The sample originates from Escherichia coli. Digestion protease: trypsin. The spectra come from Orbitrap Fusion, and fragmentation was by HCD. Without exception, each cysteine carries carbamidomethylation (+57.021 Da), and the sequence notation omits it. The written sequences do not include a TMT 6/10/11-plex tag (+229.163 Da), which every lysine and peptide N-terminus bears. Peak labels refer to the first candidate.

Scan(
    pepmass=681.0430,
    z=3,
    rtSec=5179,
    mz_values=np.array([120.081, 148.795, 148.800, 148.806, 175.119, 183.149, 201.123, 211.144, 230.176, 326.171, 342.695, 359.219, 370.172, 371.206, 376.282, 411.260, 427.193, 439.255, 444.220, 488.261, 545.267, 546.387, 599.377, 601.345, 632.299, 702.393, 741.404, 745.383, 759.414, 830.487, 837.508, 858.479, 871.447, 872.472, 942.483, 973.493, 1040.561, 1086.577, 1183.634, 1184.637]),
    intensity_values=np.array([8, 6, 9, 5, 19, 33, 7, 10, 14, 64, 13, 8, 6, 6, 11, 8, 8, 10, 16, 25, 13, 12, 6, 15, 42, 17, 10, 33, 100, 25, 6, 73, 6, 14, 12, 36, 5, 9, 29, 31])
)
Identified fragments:
175.12  y1
444.22  y4
545.27  y5
632.30  y6
745.38  y7
973.49  y9
1086.58  y10
359.22  b1
488.26  b2
601.35  b3
702.39  b4
759.41  b5
858.48  b6
1183.63  b9
370.17  y3-NH3
427.19  y4-NH3
741.40  b5-H2O
830.49  a6
183.15  PI-CO internal
201.12  IS internal
211.14  PI internal
326.17  PID internal
439.26  PIDI internal
1184.64  b9 isotope
Suggested sequence: EELTGVPIDIISTGPDR, probability 99%
Calculated monoisotopic mass: 2040.0942 Da | Precursor mass error: +6.4 ppm | Matched intensity: 82% | Bond coverage: 14 of 16 | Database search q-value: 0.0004 | Protein: Adenylosuccinate synthetase (purA, P0A7D6) | Location: 404-420 | Organism: Escherichia coli | Peptide ends: one end was not made by the enzyme